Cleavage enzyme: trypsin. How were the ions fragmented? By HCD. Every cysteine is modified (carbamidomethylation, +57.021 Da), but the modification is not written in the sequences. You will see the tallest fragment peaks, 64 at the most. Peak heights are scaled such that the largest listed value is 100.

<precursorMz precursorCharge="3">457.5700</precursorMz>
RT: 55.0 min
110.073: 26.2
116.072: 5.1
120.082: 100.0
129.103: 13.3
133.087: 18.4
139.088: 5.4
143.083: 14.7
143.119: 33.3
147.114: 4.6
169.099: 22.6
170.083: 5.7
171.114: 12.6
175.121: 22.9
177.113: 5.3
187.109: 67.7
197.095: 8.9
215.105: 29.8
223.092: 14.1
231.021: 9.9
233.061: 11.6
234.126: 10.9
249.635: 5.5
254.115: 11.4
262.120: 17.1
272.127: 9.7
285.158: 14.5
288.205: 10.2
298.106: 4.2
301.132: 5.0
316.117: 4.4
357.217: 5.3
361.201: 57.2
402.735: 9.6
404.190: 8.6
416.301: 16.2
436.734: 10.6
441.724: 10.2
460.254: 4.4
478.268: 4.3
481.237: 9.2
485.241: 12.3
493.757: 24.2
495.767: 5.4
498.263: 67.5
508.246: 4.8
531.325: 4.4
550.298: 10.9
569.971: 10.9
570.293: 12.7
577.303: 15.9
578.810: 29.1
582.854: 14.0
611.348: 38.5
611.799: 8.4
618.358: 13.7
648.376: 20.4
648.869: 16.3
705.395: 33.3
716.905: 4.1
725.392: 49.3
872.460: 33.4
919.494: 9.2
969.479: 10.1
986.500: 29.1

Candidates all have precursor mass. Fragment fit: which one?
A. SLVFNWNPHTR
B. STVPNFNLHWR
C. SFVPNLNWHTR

STVPNFNLHWR, choice B. Matched b and y ions: 1 for A, 10 for B and 1 for C.

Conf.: 0.85
Identified fragments: 110.073 -> imm(H); 120.082 -> imm(F); 175.121 -> y1; 234.126 -> internal-NF-CO; 249.635 -> y3++; 262.120 -> internal-NF; 361.201 -> y2; 436.734 -> y6++; 485.241 -> y7-NH3++; 493.757 -> y7++; 498.263 -> y3; 611.348 -> y4; 725.392 -> y5; 872.460 -> y6; 969.479 -> y7-NH3; 986.500 -> y7